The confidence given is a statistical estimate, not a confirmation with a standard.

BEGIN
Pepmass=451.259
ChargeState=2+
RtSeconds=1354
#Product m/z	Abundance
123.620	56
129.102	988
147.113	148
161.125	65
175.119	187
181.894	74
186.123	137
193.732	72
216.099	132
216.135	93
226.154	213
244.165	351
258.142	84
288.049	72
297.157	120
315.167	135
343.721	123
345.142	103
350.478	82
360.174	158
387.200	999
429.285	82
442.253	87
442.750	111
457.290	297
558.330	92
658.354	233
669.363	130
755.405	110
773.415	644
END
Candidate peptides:
1) KSQEGKPK (99%)
Backbone bonds with an ion: 6 of 7; Residues whose order the peaks leave open: G5-K6
Identified fragments: 129.102 (y1-18), 147.113 (y1), 216.135 (b2), 226.154 (y2-18), 244.165 (y2), 297.157 (internal EGK-18), 315.167 (internal EGK), 345.142 (internal SQE), 429.285 (y4), 442.253 (precursor-18^2), 442.750 (precursor-17^2), 558.330 (y5), 658.354 (b6), 669.363 (y6-17), 755.405 (b7), 773.415 (y7)

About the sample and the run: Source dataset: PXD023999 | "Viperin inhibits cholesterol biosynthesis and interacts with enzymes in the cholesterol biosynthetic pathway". The sample material stems from Homo sapiens. Sample conditions: strain: HEK293T; material: cells; genotype: 3x-FLAG empty vector; treatment: anti-FLAG pull-down; extract: anti-FLAG immunoprecipitation. Protease used: trypsin. Precursors were fragmented using HCD; instrument: Orbitrap Fusion.